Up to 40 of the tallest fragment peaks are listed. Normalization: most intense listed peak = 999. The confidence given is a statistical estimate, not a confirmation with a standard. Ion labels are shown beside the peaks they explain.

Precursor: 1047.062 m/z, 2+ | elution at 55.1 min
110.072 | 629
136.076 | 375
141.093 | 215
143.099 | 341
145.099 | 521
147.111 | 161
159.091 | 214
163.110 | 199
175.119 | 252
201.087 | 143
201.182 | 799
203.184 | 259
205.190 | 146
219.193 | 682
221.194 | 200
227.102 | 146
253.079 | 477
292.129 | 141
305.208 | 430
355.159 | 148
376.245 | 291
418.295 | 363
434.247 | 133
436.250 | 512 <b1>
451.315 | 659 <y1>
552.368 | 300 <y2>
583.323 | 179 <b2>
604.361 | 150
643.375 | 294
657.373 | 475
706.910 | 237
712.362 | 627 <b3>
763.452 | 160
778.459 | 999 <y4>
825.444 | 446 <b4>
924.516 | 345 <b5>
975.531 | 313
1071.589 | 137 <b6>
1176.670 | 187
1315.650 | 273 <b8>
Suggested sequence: [+304.2054]-MFEIVFEDPETK[+304.2054] [99%]
Chemical formula: C82[13C]14H149N19[15N]2O28S
Monoisotopic mass: 2092.1012 Da
Intensity explained: 33%
Bonds covered: 9 of 11
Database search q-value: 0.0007
Protein match: Putative glutamyl-tRNA synthetase, cytoplasmic (C7M84_020511, A0A3R7P5C3)
Residues: 1333-1344
Species: Penaeus vannamei
Measured neutral mass: 2092.109 Da
Residues the ladder does not order: E7-D8, P9-E10

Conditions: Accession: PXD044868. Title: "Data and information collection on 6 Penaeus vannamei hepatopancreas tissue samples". Sample: Penaeus vannamei. Recorded for this sample: material: hepatopancreas; treatment: white spot syndrome virus infection; time: 12 h post infection. Digest: trypsin. Note that the instrument was Q Exactive HF.